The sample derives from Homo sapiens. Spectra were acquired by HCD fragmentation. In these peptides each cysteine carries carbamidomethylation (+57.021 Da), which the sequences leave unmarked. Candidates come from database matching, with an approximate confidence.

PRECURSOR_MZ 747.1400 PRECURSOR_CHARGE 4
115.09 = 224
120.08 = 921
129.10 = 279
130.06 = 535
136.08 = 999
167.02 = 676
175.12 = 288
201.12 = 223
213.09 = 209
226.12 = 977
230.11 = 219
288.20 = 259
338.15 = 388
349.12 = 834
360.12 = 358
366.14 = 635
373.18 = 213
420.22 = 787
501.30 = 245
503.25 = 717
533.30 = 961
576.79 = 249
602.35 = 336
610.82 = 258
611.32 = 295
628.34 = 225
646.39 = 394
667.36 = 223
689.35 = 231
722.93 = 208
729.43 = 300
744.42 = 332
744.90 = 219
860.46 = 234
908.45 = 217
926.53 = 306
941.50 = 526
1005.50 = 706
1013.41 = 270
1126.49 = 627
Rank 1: TLKGHNGWVTQIATTPQFPDM(ox)ILSASR
Match confidence: good, 90%
PTMs: oxidation on M21
Precursor error: +4.4 ppm
Intensity explained: 40%
Backbone bonds with an ion: 8 of 26
From protein: Small ribosomal subunit protein RACK1 (RACK1, P63244)
Location: 10-36
Organism: Homo sapiens
Observed mass: 2984.531 Da
Residues whose order the peaks leave open: T1-T15, P16-Q17, D20-M21, S24-S26
Ion assignments: {"175.12": "y1", "420.22": "y4", "533.30": "y5", "646.39": "y6", "908.45": "y8", "1005.50": "y9", "503.25": "y9^2", "576.79": "y10^2", "689.35": "y12^2", "729.43": "y7-CH4SO", "941.50": "y9-CH4SO", "360.12": "internal PDM(ox)", "373.18": "internal PQF", "120.08": "imm(F)"}